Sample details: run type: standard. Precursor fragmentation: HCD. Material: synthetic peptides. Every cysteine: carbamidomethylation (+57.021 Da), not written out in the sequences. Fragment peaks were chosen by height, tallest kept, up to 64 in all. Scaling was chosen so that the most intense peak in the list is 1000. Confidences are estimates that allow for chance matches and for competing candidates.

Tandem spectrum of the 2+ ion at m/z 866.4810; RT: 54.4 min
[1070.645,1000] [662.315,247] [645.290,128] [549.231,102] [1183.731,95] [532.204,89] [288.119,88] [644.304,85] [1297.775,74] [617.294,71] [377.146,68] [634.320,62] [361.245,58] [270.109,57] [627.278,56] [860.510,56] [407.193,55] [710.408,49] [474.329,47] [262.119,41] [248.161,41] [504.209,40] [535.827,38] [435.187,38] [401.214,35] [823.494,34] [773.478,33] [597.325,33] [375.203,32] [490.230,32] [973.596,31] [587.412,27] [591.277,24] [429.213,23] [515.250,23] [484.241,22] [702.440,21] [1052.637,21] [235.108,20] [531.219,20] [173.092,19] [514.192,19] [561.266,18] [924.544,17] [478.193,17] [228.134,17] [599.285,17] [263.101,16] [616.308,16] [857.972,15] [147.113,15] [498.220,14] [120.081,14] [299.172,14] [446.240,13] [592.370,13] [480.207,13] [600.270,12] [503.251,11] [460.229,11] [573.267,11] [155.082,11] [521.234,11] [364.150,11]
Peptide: ATDFNLPLSADIILTK [near certain]
PTMs: none | Precursor mass error: +1.2 ppm | Explained intensity: 84% | Bond coverage: 14 of 15 | Neutral mass: 1730.947 Da | Order not shown by the fragments: A1-T2
Annotation:
[1070.645,1000](y10) [662.315,247](b6) [645.290,128](b6-NH3) [549.231,102](b5) [1183.731,95](y11) [532.204,89](b5-NH3) [288.119,88](b3) [644.304,85](b6-H2O) [1297.775,74](y12) [617.294,71](none) [377.146,68](int DFN) [634.320,62](a6) [361.245,58](y3) [270.109,57](b3-H2O) [627.278,56](none) [860.510,56](y8) [407.193,55](a4) [710.408,49](none) [474.329,47](y4) [262.119,41](int FN) [248.161,41](y2) [504.209,40](none) [535.827,38](y10^2) [435.187,38](b4) [401.214,35](none) [823.494,34](none) [773.478,33](y7) [597.325,33](int PLSADI) [375.203,32](int FNL) [490.230,32](int DFNL) [973.596,31](y9) [587.412,27](y5) [591.277,24](none) [429.213,23](none) [515.250,23](none) [484.241,22](int PLSAD) [702.440,21](y6) [1052.637,21](y10-H2O) [235.108,20](int DF-CO) [531.219,20](b5-H2O) [173.092,19](b2) [514.192,19](none) [561.266,18](none) [924.544,17](none) [478.193,17](int TDFN) [228.134,17](int NL) [599.285,17](none) [263.101,16](int DF) [616.308,16](none) [857.972,15](parent-NH3^2) [147.113,15](y1) [498.220,14](none) [120.081,14](imm. F) [299.172,14](none) [446.240,13](none) [592.370,13](y11^2) [480.207,13](none) [600.270,12](none) [503.251,11](none) [460.229,11](none) [573.267,11](none) [155.082,11](b2-H2O) [521.234,11](a5) [364.150,11](int TDF)